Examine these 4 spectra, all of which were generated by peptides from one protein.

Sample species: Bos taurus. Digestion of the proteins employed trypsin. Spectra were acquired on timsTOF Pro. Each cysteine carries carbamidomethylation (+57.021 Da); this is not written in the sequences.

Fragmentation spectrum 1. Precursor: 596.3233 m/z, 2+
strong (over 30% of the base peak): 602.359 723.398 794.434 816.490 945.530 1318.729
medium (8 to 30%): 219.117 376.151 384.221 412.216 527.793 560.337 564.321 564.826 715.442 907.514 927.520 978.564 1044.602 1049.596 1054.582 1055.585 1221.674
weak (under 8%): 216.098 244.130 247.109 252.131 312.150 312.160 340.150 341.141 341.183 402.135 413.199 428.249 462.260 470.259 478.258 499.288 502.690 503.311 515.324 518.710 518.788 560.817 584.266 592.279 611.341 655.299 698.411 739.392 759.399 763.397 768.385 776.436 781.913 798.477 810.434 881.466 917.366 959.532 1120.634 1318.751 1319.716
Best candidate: M[Oxidation]VETLSNLLR
Probability correct: 99%
Identified fragments: 219.117 -> a2; 247.109 -> b2; 376.151 -> b3; 413.199 -> b4-CH4SO; 428.249 -> internal LSNL; 515.324 -> y4; 564.321 -> precursor-CH4SO^2+; 564.826 -> precursor-CH4SO^2+ isotope; 602.359 -> y5; 698.411 -> y6-NH3; 715.442 -> y6; 798.477 -> y7-H2O; 816.490 -> y7; 927.520 -> y8-H2O; 945.530 -> y8; 1044.602 -> y9

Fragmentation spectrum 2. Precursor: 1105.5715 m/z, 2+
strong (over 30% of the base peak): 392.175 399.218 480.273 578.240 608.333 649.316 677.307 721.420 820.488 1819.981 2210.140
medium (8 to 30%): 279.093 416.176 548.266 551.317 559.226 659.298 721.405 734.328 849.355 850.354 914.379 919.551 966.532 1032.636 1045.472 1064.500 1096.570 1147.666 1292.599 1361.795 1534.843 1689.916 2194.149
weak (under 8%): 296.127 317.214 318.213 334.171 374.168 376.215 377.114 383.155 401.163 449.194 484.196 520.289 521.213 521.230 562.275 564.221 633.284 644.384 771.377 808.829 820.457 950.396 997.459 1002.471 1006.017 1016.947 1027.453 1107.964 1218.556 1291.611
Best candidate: DYLEGVGDTLDLVVIGAYLGK
Probability correct: 99%
Identified fragments: 279.093 -> b2; 317.214 -> y3; 334.171 -> internal YLG; 374.168 -> b3-H2O; 392.175 -> b3; 399.218 -> internal LEGV; 480.273 -> y4; 521.230 -> b4; 551.317 -> y5; 578.240 -> b5; 608.333 -> y6; 649.316 -> a6; 659.298 -> b6-H2O; 677.307 -> b6; 721.420 -> y7; 734.328 -> b7; 820.488 -> y8; 849.355 -> b8; 850.354 -> b8 isotope; 919.551 -> y9; 950.396 -> b9; 966.532 -> y19^2+; 1032.636 -> y10; 1045.472 -> b10-H2O; 1096.570 -> precursor-H2O^2+; 1147.666 -> y11; 1291.611 -> b12; 1361.795 -> y13; 1689.916 -> y17; 2210.140 -> precursor

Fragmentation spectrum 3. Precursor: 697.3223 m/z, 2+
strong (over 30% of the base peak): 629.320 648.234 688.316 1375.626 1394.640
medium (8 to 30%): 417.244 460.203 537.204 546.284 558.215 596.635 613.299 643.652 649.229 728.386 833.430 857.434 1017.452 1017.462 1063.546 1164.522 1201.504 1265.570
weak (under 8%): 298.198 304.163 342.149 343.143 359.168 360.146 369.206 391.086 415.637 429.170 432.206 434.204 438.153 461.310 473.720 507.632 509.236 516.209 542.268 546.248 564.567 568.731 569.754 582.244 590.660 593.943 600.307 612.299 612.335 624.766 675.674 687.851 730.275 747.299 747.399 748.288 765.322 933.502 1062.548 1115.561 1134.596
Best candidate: QTFCEVPDLER
Probability correct: 99%
Identified fragments: 304.163 -> y2; 359.168 -> b3-H2O; 417.244 -> y3; 509.236 -> y8^2+; 537.204 -> b4; 612.299 -> y5-NH3; 629.320 -> y5; 648.234 -> b5-H2O; 649.229 -> b5-NH3; 688.316 -> precursor-H2O^2+; 728.386 -> y6; 747.299 -> b6-H2O; 748.288 -> b6-NH3; 765.322 -> b6; 857.434 -> y7; 1017.462 -> y8; 1164.522 -> y9; 1201.504 -> b10-H2O; 1265.570 -> y10

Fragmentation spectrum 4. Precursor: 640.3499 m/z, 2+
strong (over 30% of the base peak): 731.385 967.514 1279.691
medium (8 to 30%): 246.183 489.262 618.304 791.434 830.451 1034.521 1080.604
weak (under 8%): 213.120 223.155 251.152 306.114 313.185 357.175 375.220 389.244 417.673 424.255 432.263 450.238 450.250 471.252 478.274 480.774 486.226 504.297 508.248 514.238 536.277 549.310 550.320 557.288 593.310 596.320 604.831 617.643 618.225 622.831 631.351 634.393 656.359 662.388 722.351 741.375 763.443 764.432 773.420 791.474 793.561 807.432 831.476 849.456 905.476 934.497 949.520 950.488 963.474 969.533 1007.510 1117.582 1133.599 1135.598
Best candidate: AQIHVLEGGEVK
Probability correct: 99%
Identified fragments: 246.183 -> y2; 313.185 -> b3; 357.175 -> internal LEGG; 375.220 -> y3; 450.250 -> b4; 471.252 -> y5-H2O; 478.274 -> internal QIHV; 489.262 -> y5; 549.310 -> b5; 596.320 -> y11-NH3^2+; 604.831 -> y11^2+; 618.304 -> y6; 631.351 -> precursor-H2O^2+; 662.388 -> b6; 731.385 -> y7; 763.443 -> a7; 773.420 -> b7-H2O; 791.434 -> b7; 830.451 -> y8; 905.476 -> b9; 950.488 -> y9-NH3; 967.514 -> y9; 1034.521 -> b10; 1080.604 -> y10; 1133.599 -> b11; 1279.691 -> precursor

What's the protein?
DNA ligase (LIG1, A0A3S5ZPU0).

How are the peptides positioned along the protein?
MVETLSNLLR (457-466), QTFCEVPDLER (654-664), AQIHVLEGGEVK (723-734), DYLEGVGDTLDLVVIGAYLGK (897-917).

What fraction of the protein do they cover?
Covered: 54 of 1068 residues = 5%.